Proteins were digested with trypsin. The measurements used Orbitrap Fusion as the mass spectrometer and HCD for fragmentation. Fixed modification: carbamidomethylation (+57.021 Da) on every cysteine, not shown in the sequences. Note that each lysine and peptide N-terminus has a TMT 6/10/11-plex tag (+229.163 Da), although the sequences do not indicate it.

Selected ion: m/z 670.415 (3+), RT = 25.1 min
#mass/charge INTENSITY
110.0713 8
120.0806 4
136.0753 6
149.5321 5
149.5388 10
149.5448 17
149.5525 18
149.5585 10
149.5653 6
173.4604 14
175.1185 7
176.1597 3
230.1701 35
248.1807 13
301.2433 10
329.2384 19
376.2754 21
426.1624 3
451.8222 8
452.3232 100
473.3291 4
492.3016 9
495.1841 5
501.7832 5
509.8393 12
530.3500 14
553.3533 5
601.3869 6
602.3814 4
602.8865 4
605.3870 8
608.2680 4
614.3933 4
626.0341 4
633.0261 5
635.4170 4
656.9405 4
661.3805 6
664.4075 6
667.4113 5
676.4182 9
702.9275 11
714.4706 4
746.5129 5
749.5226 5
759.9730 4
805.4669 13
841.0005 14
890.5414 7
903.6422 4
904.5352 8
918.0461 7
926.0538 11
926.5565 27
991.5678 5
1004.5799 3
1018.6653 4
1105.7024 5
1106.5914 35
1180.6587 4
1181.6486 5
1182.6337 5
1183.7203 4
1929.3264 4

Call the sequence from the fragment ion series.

The precursor is at m/z 670.415, its charge is 3+, and its neutral mass is 2008.223 Da.

From the C-terminus, the y series, with water plus one proton (19.018) as its origin:
y1 376.2754: +357.2576 = K(+229.16)
y 903.6422: +527.3668 = an unassigned stretch
y 1018.6653: +115.0231 = tentatively D
y 1105.7024: +87.0371 = S
Between the last y ion and the whole peptide (MH+): 903.53 = an unassigned stretch

b ladder (N-terminus first), start = proton (1.007):
b1 329.2384: +328.2311 = V with the terminal +229.16
b2 492.3016: +163.0632 = Y
b3 605.3870: +113.0854 = L/I
b4 676.4182: +71.0312 = A
b5 805.4669: +129.0487 = E
b6 904.5352: +99.0683 = V
b7 991.5678: +87.0326 = S
b8 1106.5914: +115.0236 = tentatively D

From these steps alone: VYLAEVS[gap 115.0236][gap 527.3668]K. L stands for leucine or isoleucine, which have the same mass.

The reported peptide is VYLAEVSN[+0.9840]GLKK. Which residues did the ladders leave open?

Gap 115.0236 -> N[+0.9840] (115.027)
Gap 527.3668 -> GLK[+229.1629] (527.363)
The peptide's calculated mass is 2008.218 Da.

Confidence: 99%
Fragment matches:
- 376.2754: y(1)
- 903.6422: y(4)
- 452.3232: y(4)^2
- 1018.6653: y(5)
- 509.8393: y(5)^2
- 1105.7024: y(6)
- 553.3533: y(6)^2
- 602.8865: y(7)^2
- 667.4113: y(8)^2
- 702.9275: y(9)^2
- 841.0005: y(11)^2
- 329.2384: b(1)
- 492.3016: b(2)
- 605.3870: b(3)
- 676.4182: b(4)
- 805.4669: b(5)
- 904.5352: b(6)
- 991.5678: b(7)
- 1106.5914: b(8)
- 301.2433: a(1)
- 664.4075: precursor-H2O^3
- 136.0753: Imm-Y
- 230.1701: tag ion